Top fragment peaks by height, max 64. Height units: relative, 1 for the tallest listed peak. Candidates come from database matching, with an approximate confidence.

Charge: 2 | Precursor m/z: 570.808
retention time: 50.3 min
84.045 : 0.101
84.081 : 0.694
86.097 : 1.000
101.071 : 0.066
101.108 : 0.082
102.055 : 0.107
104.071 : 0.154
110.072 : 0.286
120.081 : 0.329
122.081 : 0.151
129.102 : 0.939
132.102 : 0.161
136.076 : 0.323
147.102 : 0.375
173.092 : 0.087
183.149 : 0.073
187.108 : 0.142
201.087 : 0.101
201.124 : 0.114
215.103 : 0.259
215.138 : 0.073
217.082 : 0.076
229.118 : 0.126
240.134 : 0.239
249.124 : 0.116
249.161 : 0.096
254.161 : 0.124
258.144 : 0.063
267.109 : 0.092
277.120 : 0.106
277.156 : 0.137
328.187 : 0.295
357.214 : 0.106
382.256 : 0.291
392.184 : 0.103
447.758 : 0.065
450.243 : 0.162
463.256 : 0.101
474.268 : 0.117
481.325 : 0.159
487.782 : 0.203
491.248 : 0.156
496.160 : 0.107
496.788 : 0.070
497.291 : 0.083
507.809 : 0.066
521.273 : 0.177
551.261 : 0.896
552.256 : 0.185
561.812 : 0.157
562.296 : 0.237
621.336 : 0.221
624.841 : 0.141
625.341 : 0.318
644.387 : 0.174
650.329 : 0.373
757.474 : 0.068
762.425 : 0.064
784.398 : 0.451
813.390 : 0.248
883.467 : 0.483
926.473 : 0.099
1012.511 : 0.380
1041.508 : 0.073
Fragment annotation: 474.27 [y(4)], 621.34 [y(5) +F], 784.40 [y(6) +Y], 883.47 [y(7) +V], 1012.51 [y(8) +E], 258.14 [b(2) +KE], 357.21 [b(3) +V], 240.13 [b(2)-H2O], 101.11 [a(1)], 562.30 [p-NH3 2+], 392.18 [EVY internal], 84.05 [imm. E-H2O], 84.08 [imm. K-NH3], 102.06 [imm. E], 120.08 [imm. F], 136.08 [imm. Y]
Candidate: KEVYFAERV (0.99)
Mods: none
Explained intensity: 30%
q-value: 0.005
From protein: Cysteine-rich protein 1 (CRIP1, P50238)
Taxon: Homo sapiens
Observed mass: 1139.601 Da
Residues whose order the peaks leave open: A6-V9

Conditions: Organism of origin: Homo sapiens. Sample details: strain: HMy2.C1R transfected with HLA-B*40:02; material: B lymphoblastoid cells; extract: HLA class I-bound peptides (W6/32 immunoaffinity, acid elution). Enzyme: none (no digestion step). Acquisition: HCD on Q Exactive.